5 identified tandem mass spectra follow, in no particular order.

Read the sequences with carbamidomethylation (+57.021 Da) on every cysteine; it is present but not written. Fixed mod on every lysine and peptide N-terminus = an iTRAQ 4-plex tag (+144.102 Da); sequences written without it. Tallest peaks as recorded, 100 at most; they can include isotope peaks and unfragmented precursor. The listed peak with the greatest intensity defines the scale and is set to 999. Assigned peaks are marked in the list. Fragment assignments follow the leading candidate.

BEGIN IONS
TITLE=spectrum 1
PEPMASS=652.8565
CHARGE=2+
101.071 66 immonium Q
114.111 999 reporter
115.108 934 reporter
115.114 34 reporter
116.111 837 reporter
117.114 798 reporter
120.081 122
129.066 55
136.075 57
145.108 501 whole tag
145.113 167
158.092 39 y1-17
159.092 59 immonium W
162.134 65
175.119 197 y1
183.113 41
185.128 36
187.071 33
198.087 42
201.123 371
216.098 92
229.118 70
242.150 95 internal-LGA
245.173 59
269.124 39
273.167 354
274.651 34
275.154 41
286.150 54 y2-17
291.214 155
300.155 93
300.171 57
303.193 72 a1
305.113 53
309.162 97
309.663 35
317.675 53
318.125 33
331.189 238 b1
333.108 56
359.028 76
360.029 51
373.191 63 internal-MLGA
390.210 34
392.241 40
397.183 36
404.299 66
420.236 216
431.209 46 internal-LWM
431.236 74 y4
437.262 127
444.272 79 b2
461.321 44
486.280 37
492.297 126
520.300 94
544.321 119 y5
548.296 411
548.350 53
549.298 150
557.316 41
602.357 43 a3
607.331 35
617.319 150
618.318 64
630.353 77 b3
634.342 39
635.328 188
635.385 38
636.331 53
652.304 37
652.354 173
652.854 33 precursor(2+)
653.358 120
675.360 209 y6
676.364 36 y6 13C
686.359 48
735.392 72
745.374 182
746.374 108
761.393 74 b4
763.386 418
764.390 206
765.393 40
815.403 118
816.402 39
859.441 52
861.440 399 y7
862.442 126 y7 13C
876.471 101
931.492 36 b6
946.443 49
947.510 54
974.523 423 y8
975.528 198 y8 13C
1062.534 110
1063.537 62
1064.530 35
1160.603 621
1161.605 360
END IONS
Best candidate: WLWMLGAQR (high)

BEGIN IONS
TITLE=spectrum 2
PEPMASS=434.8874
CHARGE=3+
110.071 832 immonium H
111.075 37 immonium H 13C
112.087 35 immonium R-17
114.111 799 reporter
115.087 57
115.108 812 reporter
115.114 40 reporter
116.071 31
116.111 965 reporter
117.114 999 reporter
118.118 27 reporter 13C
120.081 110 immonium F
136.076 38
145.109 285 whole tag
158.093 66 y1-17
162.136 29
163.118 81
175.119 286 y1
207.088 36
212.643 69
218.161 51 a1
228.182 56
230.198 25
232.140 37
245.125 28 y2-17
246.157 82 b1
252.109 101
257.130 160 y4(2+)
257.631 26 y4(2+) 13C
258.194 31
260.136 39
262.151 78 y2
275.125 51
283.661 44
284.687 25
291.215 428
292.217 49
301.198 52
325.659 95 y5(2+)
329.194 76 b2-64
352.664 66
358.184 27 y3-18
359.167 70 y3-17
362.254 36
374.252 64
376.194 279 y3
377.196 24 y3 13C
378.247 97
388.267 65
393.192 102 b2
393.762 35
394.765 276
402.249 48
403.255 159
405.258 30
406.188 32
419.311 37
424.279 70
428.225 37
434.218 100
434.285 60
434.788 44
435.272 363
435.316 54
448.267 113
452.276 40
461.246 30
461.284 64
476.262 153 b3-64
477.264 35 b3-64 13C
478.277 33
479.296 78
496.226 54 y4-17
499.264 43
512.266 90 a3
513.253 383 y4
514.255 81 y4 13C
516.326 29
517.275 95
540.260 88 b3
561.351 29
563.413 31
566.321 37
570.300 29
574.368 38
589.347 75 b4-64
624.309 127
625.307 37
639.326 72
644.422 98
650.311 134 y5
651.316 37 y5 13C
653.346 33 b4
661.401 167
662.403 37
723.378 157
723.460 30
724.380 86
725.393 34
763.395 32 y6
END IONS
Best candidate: TM[Oxidation]FLHHNSR (high)

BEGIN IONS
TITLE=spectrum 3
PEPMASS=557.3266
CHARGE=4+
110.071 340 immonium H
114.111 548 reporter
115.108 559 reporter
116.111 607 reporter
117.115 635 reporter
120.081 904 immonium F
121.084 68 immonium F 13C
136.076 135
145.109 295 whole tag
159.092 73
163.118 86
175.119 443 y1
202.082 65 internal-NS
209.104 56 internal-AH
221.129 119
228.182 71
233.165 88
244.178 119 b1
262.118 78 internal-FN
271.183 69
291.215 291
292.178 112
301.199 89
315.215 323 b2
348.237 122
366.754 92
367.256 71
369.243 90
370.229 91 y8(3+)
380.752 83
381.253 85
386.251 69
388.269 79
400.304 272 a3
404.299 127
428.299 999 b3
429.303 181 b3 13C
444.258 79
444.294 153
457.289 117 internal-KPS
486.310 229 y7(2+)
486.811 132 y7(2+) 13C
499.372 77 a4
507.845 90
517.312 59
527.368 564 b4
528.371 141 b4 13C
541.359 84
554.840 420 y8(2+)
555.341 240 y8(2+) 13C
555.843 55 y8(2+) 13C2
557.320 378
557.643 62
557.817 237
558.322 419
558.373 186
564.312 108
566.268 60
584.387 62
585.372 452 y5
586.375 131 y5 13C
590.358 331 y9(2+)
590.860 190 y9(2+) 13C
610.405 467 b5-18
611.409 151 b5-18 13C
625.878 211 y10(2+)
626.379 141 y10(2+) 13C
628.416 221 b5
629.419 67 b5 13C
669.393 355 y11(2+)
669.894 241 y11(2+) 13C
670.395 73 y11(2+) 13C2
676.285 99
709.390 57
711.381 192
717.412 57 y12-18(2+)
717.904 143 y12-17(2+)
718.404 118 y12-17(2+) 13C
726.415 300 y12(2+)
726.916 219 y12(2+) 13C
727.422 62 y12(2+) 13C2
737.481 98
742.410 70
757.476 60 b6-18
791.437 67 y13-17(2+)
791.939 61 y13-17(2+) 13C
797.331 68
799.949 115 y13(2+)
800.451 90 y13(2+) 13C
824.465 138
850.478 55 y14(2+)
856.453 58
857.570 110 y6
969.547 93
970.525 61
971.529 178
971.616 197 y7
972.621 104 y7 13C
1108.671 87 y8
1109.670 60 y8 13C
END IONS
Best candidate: VALVTFNSAAHNKPSLIR (high)

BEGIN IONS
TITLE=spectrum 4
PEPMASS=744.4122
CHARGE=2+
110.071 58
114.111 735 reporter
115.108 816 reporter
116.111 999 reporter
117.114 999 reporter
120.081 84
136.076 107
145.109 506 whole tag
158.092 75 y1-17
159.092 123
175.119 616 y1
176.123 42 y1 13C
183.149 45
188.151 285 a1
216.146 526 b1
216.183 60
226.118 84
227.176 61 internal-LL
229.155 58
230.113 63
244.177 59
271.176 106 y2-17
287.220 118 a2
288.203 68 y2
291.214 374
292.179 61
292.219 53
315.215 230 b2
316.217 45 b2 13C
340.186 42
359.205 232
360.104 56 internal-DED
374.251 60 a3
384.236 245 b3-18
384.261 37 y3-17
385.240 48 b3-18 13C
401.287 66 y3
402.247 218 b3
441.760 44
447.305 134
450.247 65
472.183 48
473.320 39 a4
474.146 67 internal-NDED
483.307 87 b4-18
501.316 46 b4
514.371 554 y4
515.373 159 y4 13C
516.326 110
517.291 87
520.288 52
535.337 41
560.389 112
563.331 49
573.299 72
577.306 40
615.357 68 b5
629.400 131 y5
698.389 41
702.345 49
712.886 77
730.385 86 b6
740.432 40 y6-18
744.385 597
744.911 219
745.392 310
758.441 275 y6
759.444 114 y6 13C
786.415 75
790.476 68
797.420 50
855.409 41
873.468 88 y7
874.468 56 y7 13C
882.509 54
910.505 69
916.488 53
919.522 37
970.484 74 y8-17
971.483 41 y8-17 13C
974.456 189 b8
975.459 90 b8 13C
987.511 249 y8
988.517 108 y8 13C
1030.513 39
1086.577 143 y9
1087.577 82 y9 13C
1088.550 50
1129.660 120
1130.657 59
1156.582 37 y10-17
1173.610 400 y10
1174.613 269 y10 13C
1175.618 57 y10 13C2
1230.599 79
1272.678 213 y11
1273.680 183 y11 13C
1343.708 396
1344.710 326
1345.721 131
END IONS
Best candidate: AVSVNDEDLLLR (high)

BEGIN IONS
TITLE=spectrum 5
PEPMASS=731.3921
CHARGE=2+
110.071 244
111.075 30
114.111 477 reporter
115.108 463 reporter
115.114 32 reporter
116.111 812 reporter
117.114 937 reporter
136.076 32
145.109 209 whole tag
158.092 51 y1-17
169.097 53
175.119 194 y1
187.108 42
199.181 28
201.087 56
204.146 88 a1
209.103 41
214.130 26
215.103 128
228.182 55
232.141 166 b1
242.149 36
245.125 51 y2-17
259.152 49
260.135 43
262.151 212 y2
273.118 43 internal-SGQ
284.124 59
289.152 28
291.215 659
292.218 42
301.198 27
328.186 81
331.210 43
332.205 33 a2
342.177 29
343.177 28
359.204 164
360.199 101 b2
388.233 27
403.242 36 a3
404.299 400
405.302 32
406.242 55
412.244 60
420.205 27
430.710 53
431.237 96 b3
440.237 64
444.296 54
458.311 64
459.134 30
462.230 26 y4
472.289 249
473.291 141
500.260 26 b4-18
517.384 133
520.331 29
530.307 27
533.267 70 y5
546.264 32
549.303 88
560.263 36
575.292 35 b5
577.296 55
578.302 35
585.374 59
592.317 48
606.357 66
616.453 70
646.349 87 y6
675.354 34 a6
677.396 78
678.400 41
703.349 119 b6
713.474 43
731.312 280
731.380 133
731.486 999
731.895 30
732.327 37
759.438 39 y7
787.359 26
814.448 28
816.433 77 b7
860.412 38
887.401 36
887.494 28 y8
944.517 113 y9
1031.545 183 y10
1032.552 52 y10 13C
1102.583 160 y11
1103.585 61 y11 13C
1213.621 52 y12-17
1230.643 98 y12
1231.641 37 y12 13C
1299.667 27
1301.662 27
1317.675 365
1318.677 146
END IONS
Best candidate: SQASGQLLAAESR (high)

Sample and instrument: The sample derives from Mus musculus. The sample: material: sperm; itraq mix: Cmtm4 knockout and wild type. The digestion used trypsin. Instrument | Q Exactive.